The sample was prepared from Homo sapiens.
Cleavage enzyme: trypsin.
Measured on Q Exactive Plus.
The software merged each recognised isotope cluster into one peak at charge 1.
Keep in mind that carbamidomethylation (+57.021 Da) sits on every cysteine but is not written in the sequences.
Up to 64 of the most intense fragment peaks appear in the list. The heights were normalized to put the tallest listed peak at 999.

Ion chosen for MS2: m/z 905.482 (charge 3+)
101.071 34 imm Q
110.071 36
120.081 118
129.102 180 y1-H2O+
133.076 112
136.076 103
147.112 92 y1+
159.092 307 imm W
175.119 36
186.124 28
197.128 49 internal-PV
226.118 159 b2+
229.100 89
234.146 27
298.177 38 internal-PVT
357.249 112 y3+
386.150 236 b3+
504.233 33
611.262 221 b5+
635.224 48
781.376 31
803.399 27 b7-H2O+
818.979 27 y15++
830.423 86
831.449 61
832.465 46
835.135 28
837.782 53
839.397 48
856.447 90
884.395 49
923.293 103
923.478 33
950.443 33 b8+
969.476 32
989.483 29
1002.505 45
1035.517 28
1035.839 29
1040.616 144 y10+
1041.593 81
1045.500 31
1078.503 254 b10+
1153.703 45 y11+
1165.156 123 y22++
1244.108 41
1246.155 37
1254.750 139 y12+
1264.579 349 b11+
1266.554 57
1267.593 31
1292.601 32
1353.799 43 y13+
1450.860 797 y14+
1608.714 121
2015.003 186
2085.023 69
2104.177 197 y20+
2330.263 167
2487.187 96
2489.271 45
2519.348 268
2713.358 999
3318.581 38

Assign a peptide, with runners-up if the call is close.
PQCPQPLEGAWPVTLGDAQALKPLK
Estimated probability: 99%